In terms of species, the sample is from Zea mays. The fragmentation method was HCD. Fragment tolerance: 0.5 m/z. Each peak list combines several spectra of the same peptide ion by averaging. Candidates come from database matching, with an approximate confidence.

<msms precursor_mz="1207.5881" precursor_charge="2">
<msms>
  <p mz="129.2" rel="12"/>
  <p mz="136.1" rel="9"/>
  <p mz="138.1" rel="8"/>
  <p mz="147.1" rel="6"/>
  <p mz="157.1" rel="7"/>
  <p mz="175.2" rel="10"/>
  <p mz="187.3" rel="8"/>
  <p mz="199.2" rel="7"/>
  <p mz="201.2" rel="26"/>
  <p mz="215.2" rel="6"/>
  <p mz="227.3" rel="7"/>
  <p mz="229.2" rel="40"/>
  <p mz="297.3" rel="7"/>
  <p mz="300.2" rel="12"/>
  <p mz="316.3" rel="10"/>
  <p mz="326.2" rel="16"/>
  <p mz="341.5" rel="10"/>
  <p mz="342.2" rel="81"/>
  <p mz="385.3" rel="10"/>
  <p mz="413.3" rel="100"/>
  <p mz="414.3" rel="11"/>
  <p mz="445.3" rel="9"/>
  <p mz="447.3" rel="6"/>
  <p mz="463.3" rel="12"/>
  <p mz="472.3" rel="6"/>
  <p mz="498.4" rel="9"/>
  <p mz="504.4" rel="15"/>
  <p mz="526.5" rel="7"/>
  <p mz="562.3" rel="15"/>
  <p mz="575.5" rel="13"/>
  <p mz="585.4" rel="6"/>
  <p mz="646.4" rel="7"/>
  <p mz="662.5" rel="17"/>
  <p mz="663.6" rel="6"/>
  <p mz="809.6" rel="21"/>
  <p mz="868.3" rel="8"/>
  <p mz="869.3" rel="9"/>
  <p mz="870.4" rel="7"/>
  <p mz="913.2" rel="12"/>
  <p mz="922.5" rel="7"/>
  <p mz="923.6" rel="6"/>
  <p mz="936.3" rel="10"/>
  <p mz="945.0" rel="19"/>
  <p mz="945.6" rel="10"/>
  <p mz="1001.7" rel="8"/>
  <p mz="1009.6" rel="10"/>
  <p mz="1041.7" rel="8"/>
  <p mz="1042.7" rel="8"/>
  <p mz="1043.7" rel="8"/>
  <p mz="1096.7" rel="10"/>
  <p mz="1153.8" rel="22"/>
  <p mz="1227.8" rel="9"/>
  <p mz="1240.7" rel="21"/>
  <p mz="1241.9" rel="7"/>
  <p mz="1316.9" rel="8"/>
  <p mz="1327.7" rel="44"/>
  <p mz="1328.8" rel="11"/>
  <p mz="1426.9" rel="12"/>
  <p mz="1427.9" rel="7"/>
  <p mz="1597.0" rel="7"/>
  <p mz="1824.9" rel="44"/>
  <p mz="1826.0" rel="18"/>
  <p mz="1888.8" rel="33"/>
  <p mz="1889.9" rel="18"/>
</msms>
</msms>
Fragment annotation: 175.2 y1 +R, 447.3 y4 +TGN, 504.4 y5 +G, 575.5 y6 +A, 662.5 y7 +S, 809.6 y8 +F, 922.5 y9 +I, 1009.6 y10 +S, 1096.7 y11 +S, 1153.8 y12 +G, 1240.7 y13 +S, 1327.7 y14 +S, 1426.9 y15 +V, 1888.8 y19, 945.0 y19 2+, 1001.7 y20 2+ +I, 229.2 b2 +DI, 342.2 b3 +L, 413.3 b4 +A, 526.5 b5 +I, 157.1 y1-H2O, 936.3 y19-H2O 2+, 201.2 a2, 385.3 a4, 498.4 a5, 414.3 b4 isotope, 663.6 y7 isotope, 1328.8 y14 isotope, 1427.9 y15 isotope, 1889.9 y19 isotope
Putative IDs:
- DILAIPMSM[+15.9949]VSSGSSIFSAGTGNR (55%)
- DILAIPM[+15.9949]SMVSSGSSIFSAGTGNR (45%)
The peaks do not settle the modification site.